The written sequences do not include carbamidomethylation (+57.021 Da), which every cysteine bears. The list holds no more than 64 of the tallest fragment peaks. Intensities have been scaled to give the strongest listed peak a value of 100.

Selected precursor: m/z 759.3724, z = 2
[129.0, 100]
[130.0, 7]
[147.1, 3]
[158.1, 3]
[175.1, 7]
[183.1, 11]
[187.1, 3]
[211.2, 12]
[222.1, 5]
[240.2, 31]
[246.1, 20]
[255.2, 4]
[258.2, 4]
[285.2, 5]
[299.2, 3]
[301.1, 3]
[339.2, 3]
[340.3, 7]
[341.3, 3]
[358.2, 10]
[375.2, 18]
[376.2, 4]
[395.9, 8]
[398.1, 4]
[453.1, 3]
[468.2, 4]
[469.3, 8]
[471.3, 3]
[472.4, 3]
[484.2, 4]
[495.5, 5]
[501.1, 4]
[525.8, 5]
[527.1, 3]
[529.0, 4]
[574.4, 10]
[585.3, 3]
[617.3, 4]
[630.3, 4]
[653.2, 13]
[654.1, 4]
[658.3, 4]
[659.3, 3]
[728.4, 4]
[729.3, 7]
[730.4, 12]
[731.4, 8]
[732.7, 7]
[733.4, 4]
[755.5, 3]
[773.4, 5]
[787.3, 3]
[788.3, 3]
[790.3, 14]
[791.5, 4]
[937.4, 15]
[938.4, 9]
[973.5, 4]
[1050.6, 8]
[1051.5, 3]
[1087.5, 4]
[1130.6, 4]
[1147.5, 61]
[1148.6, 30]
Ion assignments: {"y1-17": 158.1, "y1": 175.1, "y2": 246.1, "y3-17": 358.2, "y3": 375.2, "y3 M+1": 376.2, "y6(2+)": 395.9, "b4": 468.2, "y7(2+)": 469.3, "y8(2+)": 525.8, "y9(2+)": 574.4, "y5": 653.2, "y5 M+1": 654.1, "b6": 728.4, "y6-17": 773.4, "y6": 790.3, "y6 M+1": 791.5, "y7": 937.4, "y7 M+1": 938.4, "y8": 1050.6, "y8 M+1": 1051.5, "y9-17": 1130.6, "y9": 1147.5, "y9 M+1": 1148.6}
Ranked matches: {"[Acetyl]-AEKPLFHYDEAR": 0.95}
Chemical formula: C69H100N18O21; Calculated monoisotopic mass: 1516.7310 Da; Explained intensity: 47%; Bonds covered: 8 of 11; Neutral mass: 1516.730 Da; Residues the ladder does not order: A1-K3, Y8-D9

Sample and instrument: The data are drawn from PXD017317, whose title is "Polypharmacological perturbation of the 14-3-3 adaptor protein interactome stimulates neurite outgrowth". Organism(s): Rattus norvegicus. Sample details: material: cortical neuron lysate; time: 7 days in vitro; extract: GST-14-3-3 epsilon pull-down. Digestion was done with trypsin. MS instrument: Orbitrap Fusion. MS2 resolution: low (0.5 m/z tolerance).